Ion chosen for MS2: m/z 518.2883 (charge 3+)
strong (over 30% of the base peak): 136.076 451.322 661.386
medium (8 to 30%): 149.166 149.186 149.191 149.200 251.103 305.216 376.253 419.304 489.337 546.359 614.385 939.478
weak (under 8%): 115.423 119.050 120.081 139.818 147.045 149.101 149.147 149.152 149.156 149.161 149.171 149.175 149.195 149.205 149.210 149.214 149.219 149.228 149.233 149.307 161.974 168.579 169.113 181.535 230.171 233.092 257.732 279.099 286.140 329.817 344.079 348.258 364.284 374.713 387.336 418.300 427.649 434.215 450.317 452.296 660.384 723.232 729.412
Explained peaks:
451.322: y1+ +K[TMTpro]
614.385: y2+ +Y
729.412: y3+ +D
376.253: b1+ +[TMTpro]-A
489.337: b2+ +L
546.359: b3+ +G
661.386: b4+ +D
939.478: b6+ +YD
348.258: a1+
251.103: internal DY-CO
279.099: internal DY
286.140: internal LGD
136.076: imm. Y
305.216: cleaved tag
Proposed peptide: [TMTpro]-ALGDYDYK[TMTpro] [very high]
Calculated monoisotopic mass: 1551.8430 Da | Intensity explained: 61% | Bonds covered: 7 of 7 | Protein: Protein phosphatase 1B (Ppm1b, P36993) | Residues: 201-208 | Species: Mus musculus | Observed mass: 1551.843 Da | Order taken from the database: none

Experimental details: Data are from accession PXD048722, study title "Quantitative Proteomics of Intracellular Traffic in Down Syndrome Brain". Sample species: Mus musculus. Conditions of this sample: strain: Ts65Dn x B6C3F1 offspring; material: cerebral cortex synaptic fraction; extract: Triton-insoluble synaptic fraction. Protein digestion was performed with trypsin. Measurements were performed with Orbitrap Fusion as the instrument.